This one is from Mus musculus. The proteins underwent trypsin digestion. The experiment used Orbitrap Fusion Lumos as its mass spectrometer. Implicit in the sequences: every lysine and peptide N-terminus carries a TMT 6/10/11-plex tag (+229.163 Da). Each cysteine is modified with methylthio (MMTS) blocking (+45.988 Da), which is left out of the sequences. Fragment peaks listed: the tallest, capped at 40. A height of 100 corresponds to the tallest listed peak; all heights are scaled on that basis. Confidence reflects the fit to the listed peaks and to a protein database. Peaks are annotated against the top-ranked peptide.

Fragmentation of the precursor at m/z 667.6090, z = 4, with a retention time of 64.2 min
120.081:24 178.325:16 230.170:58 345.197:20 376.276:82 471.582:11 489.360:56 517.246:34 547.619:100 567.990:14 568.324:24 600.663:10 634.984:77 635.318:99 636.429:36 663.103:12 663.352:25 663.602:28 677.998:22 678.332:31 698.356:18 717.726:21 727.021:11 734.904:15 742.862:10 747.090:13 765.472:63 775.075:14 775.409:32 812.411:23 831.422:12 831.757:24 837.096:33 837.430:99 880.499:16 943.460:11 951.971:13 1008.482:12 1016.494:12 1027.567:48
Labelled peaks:
376.276  y1 +K
489.360  y2 +L
636.429  y3 +F
765.472  y4 +E
880.499  y5 +D
1027.567  y6 +F
734.904  y10²⁺
717.726  y14³⁺
775.075  y16³⁺ +GD
345.197  b1 +D
517.246  b3 +GD
471.582  b9³⁺
547.619  b11³⁺ +ID
951.971  b13²⁺ +FD
634.984  b13³⁺
1016.494  b14²⁺ +E
677.998  b14³⁺
727.021  b15³⁺ +F
831.422  y12-H2O²⁺
698.356  b9-NH3²⁺
812.411  b11-NH3²⁺
943.460  b13-NH3²⁺
663.103  precursor-H2O⁴⁺
663.352  precursor-NH3⁴⁺
120.081  immonium F
230.170  tag ion
635.318  b13³⁺ iso1
663.602  precursor-NH3⁴⁺ iso1
678.332  b14³⁺ iso1
775.409  y16³⁺ iso1
Best hit: DGDKNND[Dehydrated]GRIDFDEFLK
Reliability: 0.75
Not ruled out: DGDKNNDGRID[Dehydrated]FDEFLK (0.05)
Positional isomers that this scan does not fully resolve.
Species: Mus musculus